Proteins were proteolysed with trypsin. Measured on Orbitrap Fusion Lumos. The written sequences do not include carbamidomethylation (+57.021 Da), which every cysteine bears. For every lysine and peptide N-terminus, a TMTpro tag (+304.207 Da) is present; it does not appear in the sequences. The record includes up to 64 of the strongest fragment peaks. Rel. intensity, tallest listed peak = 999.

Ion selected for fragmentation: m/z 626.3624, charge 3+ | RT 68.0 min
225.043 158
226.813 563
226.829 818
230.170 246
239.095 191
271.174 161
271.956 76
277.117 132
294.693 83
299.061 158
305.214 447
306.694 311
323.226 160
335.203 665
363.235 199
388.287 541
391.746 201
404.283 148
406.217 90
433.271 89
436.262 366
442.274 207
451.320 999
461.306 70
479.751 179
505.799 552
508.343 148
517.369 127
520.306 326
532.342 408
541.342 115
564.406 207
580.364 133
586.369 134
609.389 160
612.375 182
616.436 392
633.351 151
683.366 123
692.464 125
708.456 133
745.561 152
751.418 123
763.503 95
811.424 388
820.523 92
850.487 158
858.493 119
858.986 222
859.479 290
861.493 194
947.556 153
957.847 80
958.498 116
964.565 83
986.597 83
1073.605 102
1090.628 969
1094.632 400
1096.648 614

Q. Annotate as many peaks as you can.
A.
m/z 451.32: y1 +K
m/z 564.41: y2 +L
m/z 692.46: y3 +Q
m/z 763.50: y4 +A
m/z 820.52: y5 +G
m/z 520.31: b2 +TN
m/z 683.37: b3 +Y
m/z 811.42: b4 +Q
m/z 958.50: b5 +F
m/z 305.21: whole tag

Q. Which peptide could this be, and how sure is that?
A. TNYQFVGAQLK (firm, 99%)